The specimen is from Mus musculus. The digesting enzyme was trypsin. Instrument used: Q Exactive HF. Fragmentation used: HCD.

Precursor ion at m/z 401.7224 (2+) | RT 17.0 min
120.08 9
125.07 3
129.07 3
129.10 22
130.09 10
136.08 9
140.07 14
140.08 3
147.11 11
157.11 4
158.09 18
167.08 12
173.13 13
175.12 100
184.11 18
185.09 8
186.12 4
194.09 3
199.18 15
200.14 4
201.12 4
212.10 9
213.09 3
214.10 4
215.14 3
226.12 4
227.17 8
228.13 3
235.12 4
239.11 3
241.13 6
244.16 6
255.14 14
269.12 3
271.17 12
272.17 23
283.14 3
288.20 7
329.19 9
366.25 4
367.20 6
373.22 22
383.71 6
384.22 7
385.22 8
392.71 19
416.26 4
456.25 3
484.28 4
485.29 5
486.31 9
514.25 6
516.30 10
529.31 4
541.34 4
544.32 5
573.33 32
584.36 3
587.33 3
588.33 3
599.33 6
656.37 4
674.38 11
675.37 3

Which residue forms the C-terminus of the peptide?
The residue is arginine (R).

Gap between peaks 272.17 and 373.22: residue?
The step is 101.05; threonine (T) has residue mass 101.05 and matches it.

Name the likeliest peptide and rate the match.
QTSLTPR
ID confidence: firm, 99%
Alternative assignments: n/a

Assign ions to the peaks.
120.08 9 ?
125.07 3 ?
129.07 3 ?
129.10 22 ?
130.09 10 ?
136.08 9 ?
140.07 14 ?
140.08 3 ?
147.11 11 ?
157.11 4 y1-18
158.09 18 y1-17
167.08 12 ?
173.13 13 internal SL-28
175.12 100 y1
184.11 18 ?
185.09 8 ?
186.12 4 ?
194.09 3 ?
199.18 15 ?
200.14 4 ?
201.12 4 internal SL
212.10 9 b2-18
213.09 3 b2-17
214.10 4 ?
215.14 3 internal LT
226.12 4 ?
227.17 8 ?
228.13 3 ?
235.12 4 ?
239.11 3 ?
241.13 6 ?
244.16 6 ?
255.14 14 y2-17
269.12 3 ?
271.17 12 ?
272.17 23 y2
283.14 3 ?
288.20 7 ?
329.19 9 ?
366.25 4 ?
367.20 6 ?
373.22 22 y3
383.71 6 ?
384.22 7 ?
385.22 8 ?
392.71 19 prec-18(2+)
416.26 4 ?
456.25 3 ?
484.28 4 ?
485.29 5 ?
486.31 9 ?
514.25 6 b5-17
516.30 10 ?
529.31 4 ?
541.34 4 ?
544.32 5 ?
573.33 32 y5
584.36 3 ?
587.33 3 ?
588.33 3 ?
599.33 6 ?
656.37 4 y6-18
674.38 11 y6
675.37 3 ?

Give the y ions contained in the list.
y1, y2, y3, y5 and y6.

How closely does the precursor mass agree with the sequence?
theoretical_mz=401.7245; error=-5.3 ppm.